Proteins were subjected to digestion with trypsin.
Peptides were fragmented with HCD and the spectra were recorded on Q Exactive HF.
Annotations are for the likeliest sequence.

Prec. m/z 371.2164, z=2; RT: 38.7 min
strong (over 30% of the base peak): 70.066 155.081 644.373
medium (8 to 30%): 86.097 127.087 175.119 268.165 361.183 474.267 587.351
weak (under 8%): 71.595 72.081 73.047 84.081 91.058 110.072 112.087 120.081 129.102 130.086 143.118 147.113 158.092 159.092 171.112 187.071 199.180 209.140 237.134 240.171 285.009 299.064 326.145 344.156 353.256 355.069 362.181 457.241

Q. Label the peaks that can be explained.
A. immonium P (70.066); immonium L/I (86.097); immonium R-NH3 (112.087); a2 (127.087); internal-GL-CO (143.118); b2 (155.081); y1-NH3 (158.092); internal-GL (171.112); y1 (175.119); internal-GE (187.071); a3 (240.171); b3 (268.165); y3-NH3 (344.156); y3 (361.183); y4-NH3 (457.241); y4 (474.267); y5 (587.351); y6 (644.373)

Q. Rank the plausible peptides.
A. PGLIGER
Confidence in the match: confident, 99%

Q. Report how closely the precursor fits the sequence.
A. A theoretical m/z of 371.2163 puts the error at +0.2 ppm.